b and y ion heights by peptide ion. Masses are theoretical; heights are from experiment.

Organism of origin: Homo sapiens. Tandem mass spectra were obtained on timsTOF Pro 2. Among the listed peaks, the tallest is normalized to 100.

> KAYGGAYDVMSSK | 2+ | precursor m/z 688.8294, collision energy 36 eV
321.177 76 y3
363.203 81 b3
420.224 31 b4
452.217 100 y4
477.246 40 b5
548.283 43 b6
551.286 98 y5
666.313 40 y6
711.346 76 b7
826.373 50 b8
829.376 36 y7
900.413 29 y8
925.441 11 b9
957.435 79 y9
1014.456 28 y10
1056.482 40 b10
1143.514 14 b11
1177.519 38 y11
1230.546 15 b12
1248.557 32 y12

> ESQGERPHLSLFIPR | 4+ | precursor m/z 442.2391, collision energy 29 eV
532.324 44 y4
645.408 100 y5
732.440 93 y6
845.524 71 y7
921.417 41 b8

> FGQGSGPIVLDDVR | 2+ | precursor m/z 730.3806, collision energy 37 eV
274.187 50 y2
333.156 43 b3
477.209 32 b5
504.241 34 y4
534.231 45 b6
617.325 51 y5
716.394 100 y6
744.367 41 b8
829.478 43 y7
926.531 33 y8
956.520 29 b10
983.552 28 y9
1070.584 40 y10
1127.605 42 y11

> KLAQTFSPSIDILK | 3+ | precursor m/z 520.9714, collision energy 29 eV
542.330 100 b5
688.424 79 y6
689.398 65 b6
776.430 74 b7
785.477 37 y7
1019.577 53 y9

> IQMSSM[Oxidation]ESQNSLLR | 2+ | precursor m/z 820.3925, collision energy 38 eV
242.150 19 b2
373.190 70 b3
460.222 88 b4
488.319 75 y4
547.254 100 b5
602.362 74 y5
730.421 77 y6
817.453 86 y7
823.332 53 b7
1038.423 47 b9
1093.531 64 y9
1180.563 51 y10
1267.595 16 y11
1398.635 43 y12